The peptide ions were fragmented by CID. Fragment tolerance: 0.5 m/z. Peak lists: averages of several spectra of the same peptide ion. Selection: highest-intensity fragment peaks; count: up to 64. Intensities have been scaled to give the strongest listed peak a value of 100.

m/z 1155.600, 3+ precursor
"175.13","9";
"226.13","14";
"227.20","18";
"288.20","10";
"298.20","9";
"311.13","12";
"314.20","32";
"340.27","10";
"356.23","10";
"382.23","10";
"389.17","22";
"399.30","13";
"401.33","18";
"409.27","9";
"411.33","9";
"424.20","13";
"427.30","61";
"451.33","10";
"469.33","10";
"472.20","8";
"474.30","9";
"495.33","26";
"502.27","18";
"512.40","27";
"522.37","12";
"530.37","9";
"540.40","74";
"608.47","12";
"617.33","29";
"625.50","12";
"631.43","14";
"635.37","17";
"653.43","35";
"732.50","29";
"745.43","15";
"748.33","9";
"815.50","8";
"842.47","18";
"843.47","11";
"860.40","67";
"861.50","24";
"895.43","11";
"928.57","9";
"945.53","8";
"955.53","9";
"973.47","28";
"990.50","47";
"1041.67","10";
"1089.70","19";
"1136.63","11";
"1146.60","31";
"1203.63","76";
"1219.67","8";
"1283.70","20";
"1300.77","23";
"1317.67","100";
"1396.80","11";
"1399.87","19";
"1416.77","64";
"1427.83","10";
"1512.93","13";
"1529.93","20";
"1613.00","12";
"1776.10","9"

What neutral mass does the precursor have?
First m/z − 1.00728, then × 3: 3463.778 Da.

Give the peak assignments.
175.13 -> y(1), 227.20 -> b(2), 288.20 -> y(2), 298.20 -> b(3), 399.30 -> a(4), 401.33 -> y(3), 409.27 -> b(4)-18, 427.30 -> b(4), 512.40 -> a(5) or y(4)-18, 522.37 -> b(5)-18, 530.37 -> y(4), 540.40 -> b(5), 625.50 -> a(6), 631.43 -> y(5), 635.37 -> b(6)-18 or b(11)^2, 653.43 -> b(6), 732.50 -> y(6), 895.43 -> b(15)^2, 973.47 -> y(8)-17, 990.50 -> y(8), 1041.67 -> b(9), 1089.70 -> y(9), 1136.63 -> b(10)-18, 1146.60 -> y(10), 1203.63 -> y(11), 1300.77 -> y(12)-17, 1317.67 -> y(12), 1416.77 -> y(13), 1529.93 -> y(14)

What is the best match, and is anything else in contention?
ILAELLPQYLDQDLYM[Oxidation]IVNGGVEETTELLR - confident

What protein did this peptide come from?
Aldehyde dehydrogenase family 3 member A2 (Aldh3a2, P30839), residues 146 to 175.

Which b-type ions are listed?
b2, b3, b4, b5, b6, b9 and b15.

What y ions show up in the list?
y1, y2, y3, y4, y5, y6, y8, y9, y10, y11, y12, y13 and y14.